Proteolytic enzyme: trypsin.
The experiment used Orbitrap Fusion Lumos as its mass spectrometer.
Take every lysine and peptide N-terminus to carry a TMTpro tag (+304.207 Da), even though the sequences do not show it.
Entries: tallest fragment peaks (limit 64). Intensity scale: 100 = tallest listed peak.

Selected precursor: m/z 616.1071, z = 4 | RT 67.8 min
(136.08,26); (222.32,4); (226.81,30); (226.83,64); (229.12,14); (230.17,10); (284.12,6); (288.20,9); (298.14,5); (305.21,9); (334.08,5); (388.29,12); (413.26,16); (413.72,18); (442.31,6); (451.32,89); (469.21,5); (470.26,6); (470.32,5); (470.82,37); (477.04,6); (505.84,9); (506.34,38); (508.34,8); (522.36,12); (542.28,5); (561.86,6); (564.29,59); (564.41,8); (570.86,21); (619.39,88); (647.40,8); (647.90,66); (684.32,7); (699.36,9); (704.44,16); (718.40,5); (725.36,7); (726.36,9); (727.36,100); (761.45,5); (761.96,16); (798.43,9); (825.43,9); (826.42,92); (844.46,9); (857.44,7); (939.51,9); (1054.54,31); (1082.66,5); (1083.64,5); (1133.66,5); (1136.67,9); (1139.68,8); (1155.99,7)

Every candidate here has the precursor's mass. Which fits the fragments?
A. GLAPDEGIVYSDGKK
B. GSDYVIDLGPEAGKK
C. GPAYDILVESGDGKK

GSDYVIDLGPEAGKK, choice B. Matching the b and y ions to the spectrum gives 3 for A, 15 for B and 4 for C.

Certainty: 0.99
Assigned peaks:
136.08  imm. Y
229.12  internal-ID
284.12  internal-GPE
298.14  internal-PEA
305.21  cleaved tag
413.26  y6(3+)
442.31  y2(2+)
451.32  y1
470.82  y3(2+)
506.34  y4(2+)
561.86  y5-H2O(2+)
564.29  b3
570.86  y5(2+)
619.39  y6(2+)
647.90  y7(2+)
699.36  a4
704.44  y8(2+)
727.36  b4
761.96  y9(2+)
798.43  a5
826.42  b5
939.51  b6
1054.54  b7